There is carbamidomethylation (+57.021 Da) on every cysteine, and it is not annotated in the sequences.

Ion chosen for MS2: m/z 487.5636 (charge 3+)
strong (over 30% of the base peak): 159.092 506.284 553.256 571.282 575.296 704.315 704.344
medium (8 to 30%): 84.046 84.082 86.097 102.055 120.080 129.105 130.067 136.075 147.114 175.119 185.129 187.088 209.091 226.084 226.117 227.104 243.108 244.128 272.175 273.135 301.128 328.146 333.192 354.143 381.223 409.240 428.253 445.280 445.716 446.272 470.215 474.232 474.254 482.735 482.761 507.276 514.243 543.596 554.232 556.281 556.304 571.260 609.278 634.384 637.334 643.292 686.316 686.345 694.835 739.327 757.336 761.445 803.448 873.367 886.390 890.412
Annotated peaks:
y4 575.296
y5 704.344
immonium W 159.092
b5 571.282
b5-H2O 553.256
y2 333.192
y6 890.412
b2-H2O 226.117
b2-NH3 227.104
y5-H2O 686.316
b2 244.128
immonium E 102.055
y1 147.114
b7 886.390
b6-H2O 739.327
immonium K-NH3 84.082
y6++ 445.716
NQ internal 243.108
y9++ 609.278
Best match: DKPETWENQWK (confident, 99%)
Chemical formula: C66H93N17O21
Calculated monoisotopic mass: 1459.6732 Da
Error: -2.9 ppm
Explained intensity: 43%
Bond coverage: 6 of 10
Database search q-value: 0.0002
Taxon: Homo sapiens

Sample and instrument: The sample comes from Homo sapiens. Sample conditions: material: induced pluripotent stem cells; strain: 32R1-P32. Enzymatic digestion was performed using trypsin. Recorded on TripleTOF 5600.